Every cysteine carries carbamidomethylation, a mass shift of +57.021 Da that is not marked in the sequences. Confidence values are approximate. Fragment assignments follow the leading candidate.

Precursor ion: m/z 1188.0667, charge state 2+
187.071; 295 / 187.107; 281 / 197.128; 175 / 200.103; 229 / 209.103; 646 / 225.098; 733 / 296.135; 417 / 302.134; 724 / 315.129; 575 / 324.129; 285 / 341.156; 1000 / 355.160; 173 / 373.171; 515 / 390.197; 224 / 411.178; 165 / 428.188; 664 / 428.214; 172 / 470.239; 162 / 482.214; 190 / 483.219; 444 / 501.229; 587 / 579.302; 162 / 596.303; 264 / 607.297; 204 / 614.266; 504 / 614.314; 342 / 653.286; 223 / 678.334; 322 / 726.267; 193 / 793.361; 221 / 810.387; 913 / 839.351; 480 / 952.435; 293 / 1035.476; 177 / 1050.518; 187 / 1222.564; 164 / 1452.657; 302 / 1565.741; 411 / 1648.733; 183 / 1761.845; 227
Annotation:
341.16  y3 +HAN
428.19  y4 +S
614.27  y5 +W
810.39  y7 +PV
1648.73  y15
187.11  b2 +SV
302.13  b3 +D
373.17  b4 +A
501.23  b5 +Q
614.31  b6 +I
1050.52  b10
1222.56  b12 +GD
1452.66  b14 +TE
1565.74  b15 +L
1761.85  b17 +PV
187.07  y2-NH3
324.13  y3-NH3
793.36  y7-NH3
355.16  b4-H2O
483.22  b5-H2O
596.30  b6-H2O
197.13  int PV
200.10  int AQ
209.10  int HA
225.10  int SH
296.14  int SHA
315.13  int DAQ
411.18  int WSH
428.21  int DAQI
470.24  int PVWS
482.21  int WSHA
607.30  int PVWSH
678.33  int PVWSHA
Proposed sequence: SVDAQIIGEHGDTELPVWSHAN
Conf.: 99%
Competing matches: none
Modified residues: none
Formula: C103H155N29O36
Mass error: -0.0 ppm
Explained intensity: 88%
Bond coverage: 13 of 21
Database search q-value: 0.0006
Neutral mass: 2374.119 Da
Order taken from the database: S1-V2, G8-H10, G11-D12, T13-E14, P16-V17, H20-N22

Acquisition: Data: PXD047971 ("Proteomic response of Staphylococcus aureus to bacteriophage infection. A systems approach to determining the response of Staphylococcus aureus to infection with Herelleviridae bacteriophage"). The analysed material came from Staphylococcus aureus. Sample conditions: strain: SA191REV (sequence type 239); material: cells; medium: LB. Proteins were subjected to digestion with trypsin. The instrument used was Q Exactive HF.